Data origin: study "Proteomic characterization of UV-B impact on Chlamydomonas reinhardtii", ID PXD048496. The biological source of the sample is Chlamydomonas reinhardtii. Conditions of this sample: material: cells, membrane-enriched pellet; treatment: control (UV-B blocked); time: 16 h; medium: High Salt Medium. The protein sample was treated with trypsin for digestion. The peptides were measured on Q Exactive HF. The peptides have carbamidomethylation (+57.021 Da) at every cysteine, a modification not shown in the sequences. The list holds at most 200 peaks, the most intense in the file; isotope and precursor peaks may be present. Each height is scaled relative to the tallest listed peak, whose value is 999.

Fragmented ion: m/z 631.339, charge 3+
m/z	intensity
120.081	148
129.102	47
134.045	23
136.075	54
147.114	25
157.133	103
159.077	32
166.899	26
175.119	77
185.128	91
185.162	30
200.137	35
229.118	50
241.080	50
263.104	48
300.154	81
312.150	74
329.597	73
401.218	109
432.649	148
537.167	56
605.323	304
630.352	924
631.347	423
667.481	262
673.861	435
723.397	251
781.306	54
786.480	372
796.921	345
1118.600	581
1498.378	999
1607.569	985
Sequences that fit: {"ALDFVLDNTTLRPFNR": "good"}
Modifications: none
Molecular formula: C85H134N24O25
Monoisotopic mass: 1890.9952 Da
Bonds covered: 6 of 15
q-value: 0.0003
Protein match: peptidylprolyl isomerase (CHLRE_02g095122v5, A0A2K3E1T2)
Organism: Chlamydomonas reinhardtii
Measured neutral mass: 1890.995 Da
Order not fixed by the main ion series: A1-L2, L6-D7, N8-N15
Annotated peaks: 175.119 y1+; 1118.600 y9+; 673.861 y11++; 723.397 y12++; 796.921 y13++; 185.128 b2+; 300.154 b3+; 157.133 a2+; 120.081 imm. F